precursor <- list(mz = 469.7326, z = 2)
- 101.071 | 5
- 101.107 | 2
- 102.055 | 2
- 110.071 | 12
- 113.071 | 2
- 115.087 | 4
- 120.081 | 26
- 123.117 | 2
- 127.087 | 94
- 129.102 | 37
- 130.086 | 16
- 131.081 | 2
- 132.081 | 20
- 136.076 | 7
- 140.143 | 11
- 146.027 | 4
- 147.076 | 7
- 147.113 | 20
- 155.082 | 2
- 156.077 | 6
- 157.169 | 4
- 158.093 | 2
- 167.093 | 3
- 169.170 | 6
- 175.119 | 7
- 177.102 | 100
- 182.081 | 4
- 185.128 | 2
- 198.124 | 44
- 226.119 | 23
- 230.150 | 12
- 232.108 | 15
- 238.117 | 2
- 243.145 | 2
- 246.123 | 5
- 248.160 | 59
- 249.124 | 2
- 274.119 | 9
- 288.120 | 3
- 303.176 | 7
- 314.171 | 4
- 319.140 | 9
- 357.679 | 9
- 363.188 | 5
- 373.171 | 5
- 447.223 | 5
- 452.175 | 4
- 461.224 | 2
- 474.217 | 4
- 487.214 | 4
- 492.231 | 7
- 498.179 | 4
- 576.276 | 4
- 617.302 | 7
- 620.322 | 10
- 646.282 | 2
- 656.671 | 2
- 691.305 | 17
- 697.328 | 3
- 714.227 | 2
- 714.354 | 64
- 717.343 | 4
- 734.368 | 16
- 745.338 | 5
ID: (+57.02)-FNKEDTK [good, 90%]
PTMs: carbamidomethylation on the N-terminus; Formula: C40H63N11O15; Mass error: +0.1 ppm; Share of listed intensity explained: 45%; Bonds covered: 6 of 6; From protein: Serpin B3 (SERPINB3, P29508); Neutral mass: 937.451 Da
Fragment assignments: 177.102: a1; 248.160: y2; 129.102: y1-H2O; 120.081: Imm-F; 147.113: y1; 691.305: b5; 130.086: y1-NH3; 734.368: y6; 230.150: y2-H2O; 620.322: y5; 319.140: b2; 492.231: y4; 363.188: y3; 373.171: internal KED; 474.217: y4-H2O; 576.276: b4; 717.343: y6-NH3; 487.214: internal NKED; 102.055: Imm-E; 101.107: Imm-K; 461.224: prec-NH3++

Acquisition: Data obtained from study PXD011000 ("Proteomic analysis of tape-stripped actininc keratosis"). Sample: Homo sapiens. Conditions of this sample: material: skin stratum corneum (tape strip); clinical group: actinic keratosis lesion. Digestion of the proteins employed trypsin. These are HCD spectra acquired on Q Exactive.